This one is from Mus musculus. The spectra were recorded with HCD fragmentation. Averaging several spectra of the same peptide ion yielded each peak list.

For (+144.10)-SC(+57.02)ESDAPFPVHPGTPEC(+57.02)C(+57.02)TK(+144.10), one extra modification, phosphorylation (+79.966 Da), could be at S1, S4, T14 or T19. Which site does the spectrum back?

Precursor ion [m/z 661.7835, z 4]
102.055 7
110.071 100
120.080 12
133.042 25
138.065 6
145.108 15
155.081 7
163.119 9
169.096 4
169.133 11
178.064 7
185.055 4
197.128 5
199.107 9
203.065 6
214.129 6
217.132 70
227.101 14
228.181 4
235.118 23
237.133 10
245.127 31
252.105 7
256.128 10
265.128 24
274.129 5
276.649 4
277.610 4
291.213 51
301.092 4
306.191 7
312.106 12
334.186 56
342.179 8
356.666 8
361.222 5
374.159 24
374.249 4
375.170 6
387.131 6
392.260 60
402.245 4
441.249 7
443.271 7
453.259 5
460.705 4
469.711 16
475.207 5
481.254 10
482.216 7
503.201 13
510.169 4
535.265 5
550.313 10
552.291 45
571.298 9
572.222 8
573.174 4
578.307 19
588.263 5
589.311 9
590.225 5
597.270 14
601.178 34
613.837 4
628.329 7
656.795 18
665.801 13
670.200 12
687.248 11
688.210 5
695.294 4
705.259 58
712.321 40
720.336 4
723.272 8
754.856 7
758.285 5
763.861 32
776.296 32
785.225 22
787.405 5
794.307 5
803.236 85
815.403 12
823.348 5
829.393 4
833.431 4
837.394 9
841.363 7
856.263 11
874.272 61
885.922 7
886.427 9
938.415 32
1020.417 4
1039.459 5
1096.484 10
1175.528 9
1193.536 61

The ion evidence from b1+ at 312.106 and b3+ at 601.178 matches a modified S1 and not a modification on S4. S1, not T14, is consistent with b5+ at 803.236, b6+ at 874.272 and y9+ at 1193.536. Ion evidence (b5+ at 803.236, b6+ at 874.272 and y9+ at 1193.536) fits S1, not T19. With the modification at S1, the peptide reads (+144.10)-S(+79.97)C(+57.02)ESDAPFPVHPGTPEC(+57.02)C(+57.02)TK(+144.10).

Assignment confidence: 99%
Interpreted peaks: 102.055 imm. E | 110.071 imm. H | 120.080 imm. F | 133.042 imm. C(cam) | 145.108 tag ion | 155.081 int. PG | 169.096 int. AP | 169.133 int. PV-CO | 185.055 int. SD-H2O | 197.128 int. PV | 199.107 int. TP | 203.065 int. SD | 217.132 int. PF-CO | 227.101 int. PE | 235.118 int. HP | 237.133 int. VH | 245.127 int. PF | 256.128 int. PGT | 276.649 y3++ | 291.213 y1+ | 312.106 b1+ | 334.186 int. PVH | 342.179 int. PFP | 356.666 y4++ | 374.159 b2-H3PO4+ | 374.249 y2-H2O+ | 387.131 int. PEC(+57.02) | 392.260 y2+ | 441.249 int. PFPV | 460.705 y6-H2O++ | 469.711 y6++ | 481.254 int. FPVH | 482.216 int. PGTPE | 503.201 b3-H3PO4+ | 535.265 y3-NH3+ | 552.291 y3+ | 578.307 int. PFPVH | 588.263 y9-H2O++ | 589.311 int. PVHPGT | 597.270 y9++ | 601.178 b3+ | 656.795 y10-H2O++ | 665.801 y10++ | 670.200 b4-H2O+ | 688.210 b4+ | 695.294 y4-NH3+ | 705.259 b5-H3PO4+ | 712.321 y4+ | 754.856 y12-H2O++ | 763.861 y12++ | 776.296 b6-H3PO4+ | 785.225 b5-H2O+ | 803.236 b5+ | 823.348 y5-H2O+ | 837.394 y13++ | 841.363 y5+ | 856.263 b6-H2O+ | 874.272 b6+ | 885.922 y14++ | 886.427 y14++ isotope | 938.415 y6+ | 1020.417 b8-H3PO4+ | 1039.459 y7+ | 1096.484 y8+ | 1175.528 y9-H2O+ | 1193.536 y9+